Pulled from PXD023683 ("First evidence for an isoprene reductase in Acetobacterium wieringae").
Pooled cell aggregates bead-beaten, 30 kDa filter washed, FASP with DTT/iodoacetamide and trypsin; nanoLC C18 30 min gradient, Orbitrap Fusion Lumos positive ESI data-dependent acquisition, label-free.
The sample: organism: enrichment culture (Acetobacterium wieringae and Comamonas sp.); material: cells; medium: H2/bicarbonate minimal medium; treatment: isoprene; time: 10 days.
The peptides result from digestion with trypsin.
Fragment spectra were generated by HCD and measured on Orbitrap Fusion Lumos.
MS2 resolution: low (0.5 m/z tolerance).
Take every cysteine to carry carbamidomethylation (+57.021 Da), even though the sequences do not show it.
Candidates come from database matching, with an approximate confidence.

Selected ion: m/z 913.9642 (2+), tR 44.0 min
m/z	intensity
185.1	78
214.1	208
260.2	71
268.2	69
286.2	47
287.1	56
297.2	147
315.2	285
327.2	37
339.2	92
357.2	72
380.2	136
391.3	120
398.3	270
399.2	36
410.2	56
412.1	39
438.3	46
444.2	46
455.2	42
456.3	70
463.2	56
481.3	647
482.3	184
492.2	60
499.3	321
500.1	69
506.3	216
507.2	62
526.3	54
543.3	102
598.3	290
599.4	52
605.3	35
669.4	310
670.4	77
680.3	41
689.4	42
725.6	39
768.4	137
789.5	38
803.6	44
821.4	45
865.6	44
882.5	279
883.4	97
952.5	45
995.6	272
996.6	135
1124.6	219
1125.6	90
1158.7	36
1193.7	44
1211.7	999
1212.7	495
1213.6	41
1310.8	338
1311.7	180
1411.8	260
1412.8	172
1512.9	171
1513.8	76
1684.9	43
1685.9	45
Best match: (+43.01)-VATTTVSELNVYDMLK
ID confidence: likely
Matched peaks:
214.1  b2
260.2  y2
287.1  a3
297.2  b3-H2O
315.2  b3
391.3  y3
398.3  b4-H2O
499.3  b5-H2O
500.1  b5-H2O isotope
506.3  y4
507.2  y4 isotope
598.3  b6-H2O
599.4  b6-H2O isotope
669.4  y5
670.4  y5 isotope
768.4  y6
865.6  y7-NH3
882.5  y7
883.4  y7 isotope
995.6  y8
996.6  y8 isotope
1124.6  y9
1125.6  y9 isotope
1158.7  b11
1193.7  y10-H2O
1211.7  y10
1212.7  y10 isotope
1310.8  y11
1311.7  y11 isotope
1411.8  y12
1412.8  y12 isotope
1512.9  y13
1513.8  y13 isotope
1684.9  y15
1685.9  y15 isotope